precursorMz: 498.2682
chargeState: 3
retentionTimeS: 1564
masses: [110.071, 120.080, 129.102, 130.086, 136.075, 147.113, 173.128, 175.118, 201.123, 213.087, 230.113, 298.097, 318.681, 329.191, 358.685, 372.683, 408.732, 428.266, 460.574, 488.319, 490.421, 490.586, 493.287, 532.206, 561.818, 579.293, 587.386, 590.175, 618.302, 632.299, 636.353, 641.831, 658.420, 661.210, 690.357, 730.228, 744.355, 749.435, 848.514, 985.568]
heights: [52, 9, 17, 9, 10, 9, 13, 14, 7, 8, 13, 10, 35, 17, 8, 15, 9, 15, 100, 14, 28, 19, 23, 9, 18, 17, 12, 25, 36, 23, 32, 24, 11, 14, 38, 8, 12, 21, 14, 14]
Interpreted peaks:
175.12  y1 +R
329.19  y3 +GP
428.27  y4 +V
636.35  y6 +HA
318.68  y6²⁺
749.44  y7 +I
848.51  y8 +V
985.57  y9 +H
493.29  y9²⁺
561.82  y10²⁺ +H
641.83  y11²⁺ +C[+57.0215]
690.36  y12²⁺ +P
460.57  y12³⁺
744.36  b6
372.68  b6²⁺
298.10  internal-C[+57.0215]H
532.21  internal-PC[+57.0215]HH
110.07  immonium H
Match: LPC[+57.0215]HHVIHAVGPR (confidence 0.99)
Modifications: carbamidomethylation on C3 | Formula: C66H105N23O15S | Theoretical neutral mass: 1491.7881 Da | Precursor error: -3.6 ppm | Share of listed intensity explained: 59% | Taxon: Mus musculus | Observed mass: 1491.783 Da

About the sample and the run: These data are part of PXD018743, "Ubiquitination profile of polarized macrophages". The biological material was derived from Mus musculus. Sample details: material: macrophages; treatment: lipopolysaccharide; extract: K-ε-GG ubiquitin remnant peptide enrichment. The digest was prepared with trypsin. The measurements used Q Exactive as the mass spectrometer and HCD for fragmentation.